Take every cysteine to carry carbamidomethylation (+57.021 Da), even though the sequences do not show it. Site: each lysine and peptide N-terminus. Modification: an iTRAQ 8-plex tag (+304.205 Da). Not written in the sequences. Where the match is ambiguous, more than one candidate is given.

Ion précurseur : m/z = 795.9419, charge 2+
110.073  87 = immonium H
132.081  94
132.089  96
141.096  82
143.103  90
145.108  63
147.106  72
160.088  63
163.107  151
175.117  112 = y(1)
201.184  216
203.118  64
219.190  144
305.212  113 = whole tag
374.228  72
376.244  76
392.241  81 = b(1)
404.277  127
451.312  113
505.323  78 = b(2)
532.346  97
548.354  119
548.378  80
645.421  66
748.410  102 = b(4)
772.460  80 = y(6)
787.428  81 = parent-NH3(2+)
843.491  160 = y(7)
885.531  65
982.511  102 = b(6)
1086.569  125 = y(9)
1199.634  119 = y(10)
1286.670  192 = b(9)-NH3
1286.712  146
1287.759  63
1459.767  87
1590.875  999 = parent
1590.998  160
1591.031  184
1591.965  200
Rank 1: SIQDAYIHAIR
Reliability: confident, 99%
Not ruled out: n/a
Molecular formula: C64[13C]7H115N20[15N]O20
Monoisotopic mass: 1589.8832 Da
Error: -8.8 ppm
Measured neutral mass: 1589.869 Da

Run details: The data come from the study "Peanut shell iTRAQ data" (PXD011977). Derived from Arachis hypogaea. Recorded for this sample: run type: fraction series; material: shell; extract: high-pH reversed-phase peptide fraction; itraq channels: mixed treatment conditions. enzyme=trypsin. Mass spectrometer: TripleTOF 5600.